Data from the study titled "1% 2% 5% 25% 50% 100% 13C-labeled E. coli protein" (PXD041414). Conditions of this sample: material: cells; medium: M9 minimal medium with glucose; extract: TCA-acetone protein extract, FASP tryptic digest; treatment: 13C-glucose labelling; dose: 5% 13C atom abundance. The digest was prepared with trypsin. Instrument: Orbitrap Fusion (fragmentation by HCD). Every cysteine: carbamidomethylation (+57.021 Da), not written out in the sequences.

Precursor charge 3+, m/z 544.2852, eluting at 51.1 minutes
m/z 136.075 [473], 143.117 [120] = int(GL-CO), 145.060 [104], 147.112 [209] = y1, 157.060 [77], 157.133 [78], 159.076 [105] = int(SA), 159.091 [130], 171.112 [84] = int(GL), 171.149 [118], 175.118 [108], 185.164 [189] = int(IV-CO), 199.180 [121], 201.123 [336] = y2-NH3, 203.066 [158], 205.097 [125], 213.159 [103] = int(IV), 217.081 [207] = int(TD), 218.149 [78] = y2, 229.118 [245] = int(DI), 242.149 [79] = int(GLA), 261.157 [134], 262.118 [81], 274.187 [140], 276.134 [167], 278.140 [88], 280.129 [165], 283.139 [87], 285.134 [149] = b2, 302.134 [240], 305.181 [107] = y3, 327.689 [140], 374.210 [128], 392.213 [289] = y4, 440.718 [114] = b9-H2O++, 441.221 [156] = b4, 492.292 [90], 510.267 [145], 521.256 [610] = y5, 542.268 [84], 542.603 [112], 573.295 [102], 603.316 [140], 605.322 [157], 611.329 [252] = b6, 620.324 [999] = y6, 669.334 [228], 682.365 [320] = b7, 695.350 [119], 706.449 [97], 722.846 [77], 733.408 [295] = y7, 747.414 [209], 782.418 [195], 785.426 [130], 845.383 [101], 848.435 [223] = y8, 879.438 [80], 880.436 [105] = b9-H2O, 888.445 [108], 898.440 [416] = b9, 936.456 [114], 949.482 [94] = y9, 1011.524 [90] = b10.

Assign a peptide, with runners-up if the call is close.
FHGVGLATDIVESSAK, 0.99

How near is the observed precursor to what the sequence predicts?
The computed m/z is 544.2860; the error is therefore -1.5 ppm.